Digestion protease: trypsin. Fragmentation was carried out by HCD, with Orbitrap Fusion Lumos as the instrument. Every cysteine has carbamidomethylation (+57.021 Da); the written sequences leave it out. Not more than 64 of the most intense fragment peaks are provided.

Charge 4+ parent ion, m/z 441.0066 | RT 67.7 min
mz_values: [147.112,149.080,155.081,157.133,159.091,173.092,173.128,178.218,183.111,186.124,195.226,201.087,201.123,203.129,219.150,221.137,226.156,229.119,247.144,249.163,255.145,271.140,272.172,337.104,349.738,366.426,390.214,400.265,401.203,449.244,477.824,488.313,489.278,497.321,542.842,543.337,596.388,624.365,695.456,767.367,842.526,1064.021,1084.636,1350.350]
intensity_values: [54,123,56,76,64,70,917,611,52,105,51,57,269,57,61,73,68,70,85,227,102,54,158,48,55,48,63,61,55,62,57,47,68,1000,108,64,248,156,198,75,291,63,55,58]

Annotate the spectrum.
497.321	y4
173.128	a2
842.526	y7
201.123	b2
596.388	y5
249.163	y4(2+)
695.456	y6
272.172	y2
624.365	y9(2+)
255.145	y2-NH3
247.144	int(FV)
173.092	int(EA-CO)
229.119	int(VE)
226.156	int(PK)
489.278	int(K[GG]FV)
390.214	int(K[GG]F)
400.265	y3
219.150	int(FV-CO)
201.087	int(EA)
401.203	b4
183.111	b2-H2O

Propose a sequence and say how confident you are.
TVEALYK[GG]FVVPKPR
Probability correct: 0.99
Alternative assignments: n/a

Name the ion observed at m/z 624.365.
Identity of m/z 624.365: y9(2+) - the last 9 residues (YKFVVPKPR), charge 2+.

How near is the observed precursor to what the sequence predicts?
-0.7 ppm, based on a calculated m/z of 441.0069.

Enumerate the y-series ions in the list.
y2, y3, y4, y5, y6, y7 and y9.

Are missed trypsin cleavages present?
Missed cleavages: none.